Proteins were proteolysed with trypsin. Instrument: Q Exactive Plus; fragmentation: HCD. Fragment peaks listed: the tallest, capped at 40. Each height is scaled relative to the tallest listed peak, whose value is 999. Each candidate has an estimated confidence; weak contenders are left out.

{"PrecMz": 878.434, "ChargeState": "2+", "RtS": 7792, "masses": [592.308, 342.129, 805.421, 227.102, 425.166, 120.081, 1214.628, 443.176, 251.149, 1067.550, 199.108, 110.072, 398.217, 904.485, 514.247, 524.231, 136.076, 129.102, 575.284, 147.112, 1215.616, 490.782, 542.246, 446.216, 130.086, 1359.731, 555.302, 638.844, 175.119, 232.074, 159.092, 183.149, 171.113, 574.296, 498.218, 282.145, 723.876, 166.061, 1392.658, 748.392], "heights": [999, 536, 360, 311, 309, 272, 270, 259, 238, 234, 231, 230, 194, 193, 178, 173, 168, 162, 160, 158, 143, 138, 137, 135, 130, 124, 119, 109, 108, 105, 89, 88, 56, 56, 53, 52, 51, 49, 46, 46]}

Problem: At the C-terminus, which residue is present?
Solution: K, lysine.

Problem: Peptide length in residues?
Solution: 16 amino acid residues.

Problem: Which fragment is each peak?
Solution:
147.112: y1 +K
592.308: y5
748.392: y7 +GV
805.421: y8 +G
904.485: y9 +V
1067.550: y10 +Y
1214.628: y11 +F
227.102: b2 +PE
342.129: b3 +D
443.176: b4 +T
542.246: b5 +V
129.102: y1-H2O
130.086: y1-NH3
574.296: y5-H2O
575.284: y5-NH3
425.166: b4-H2O
524.231: b5-H2O
199.108: a2
514.247: a5
120.081: imm(F)
136.076: imm(Y)

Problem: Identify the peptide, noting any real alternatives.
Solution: PEDTVFYVGGVPSNFK (99%)

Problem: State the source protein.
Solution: Laminin subunit alpha-4 (LAMA4, Q16363), residues 977 to 992.

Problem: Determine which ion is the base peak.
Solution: The signal at m/z 592.308 corresponds to y5, namely the last 5 residues (PSNFK), charge 1+.